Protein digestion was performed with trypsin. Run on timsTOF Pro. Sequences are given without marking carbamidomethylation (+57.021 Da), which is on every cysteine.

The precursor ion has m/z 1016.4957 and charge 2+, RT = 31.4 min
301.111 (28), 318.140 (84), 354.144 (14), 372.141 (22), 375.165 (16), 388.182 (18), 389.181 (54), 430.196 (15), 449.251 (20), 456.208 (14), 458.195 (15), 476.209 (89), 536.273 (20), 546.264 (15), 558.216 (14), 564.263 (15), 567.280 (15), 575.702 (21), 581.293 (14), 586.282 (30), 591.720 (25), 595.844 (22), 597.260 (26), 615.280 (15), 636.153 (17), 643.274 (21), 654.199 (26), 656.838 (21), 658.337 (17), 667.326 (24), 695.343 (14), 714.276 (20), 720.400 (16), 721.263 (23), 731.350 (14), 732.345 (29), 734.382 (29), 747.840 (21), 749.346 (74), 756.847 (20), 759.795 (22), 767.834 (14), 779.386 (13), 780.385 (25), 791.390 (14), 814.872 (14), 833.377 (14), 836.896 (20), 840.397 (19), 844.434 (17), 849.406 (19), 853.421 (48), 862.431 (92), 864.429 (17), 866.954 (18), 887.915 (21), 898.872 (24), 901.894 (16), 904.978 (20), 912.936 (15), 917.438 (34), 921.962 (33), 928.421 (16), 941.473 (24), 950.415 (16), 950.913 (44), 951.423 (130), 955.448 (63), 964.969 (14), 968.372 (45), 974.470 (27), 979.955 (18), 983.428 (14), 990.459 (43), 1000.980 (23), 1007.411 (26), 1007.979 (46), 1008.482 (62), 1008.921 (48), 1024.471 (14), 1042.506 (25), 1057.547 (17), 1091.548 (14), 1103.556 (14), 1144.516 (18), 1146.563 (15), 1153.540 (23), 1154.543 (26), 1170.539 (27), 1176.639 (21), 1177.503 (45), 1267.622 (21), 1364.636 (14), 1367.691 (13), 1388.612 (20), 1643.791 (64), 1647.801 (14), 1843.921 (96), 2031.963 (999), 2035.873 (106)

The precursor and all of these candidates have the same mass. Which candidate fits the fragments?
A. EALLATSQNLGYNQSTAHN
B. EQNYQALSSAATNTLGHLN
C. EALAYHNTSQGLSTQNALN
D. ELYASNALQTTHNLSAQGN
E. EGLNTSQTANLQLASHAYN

D fits best.

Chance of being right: 0.99
Marked peaks: {"301.11": "y3-NH3", "318.14": "y3", "388.18": "b3-H2O", "389.18": "y4", "458.20": "y5-H2O", "476.21": "y5", "536.27": "a5", "546.26": "b5-H2O", "564.26": "b5", "731.35": "b7-H2O", "749.35": "b7", "840.40": "y8", "844.43": "b8-H2O", "849.41": "b16-NH3²⁺", "862.43": "b8", "912.94": "b17-H2O²⁺", "921.96": "b17²⁺", "941.47": "b18-H2O²⁺", "1007.98": "precursor-NH3²⁺", "1008.48": "precursor-NH3²⁺ 13C", "1024.47": "y10-H2O", "1042.51": "y10", "1091.55": "b10", "1153.54": "y11-NH3", "1154.54": "y11-NH3 13C", "1170.54": "y11", "1643.79": "b15", "2031.96": "precursor"}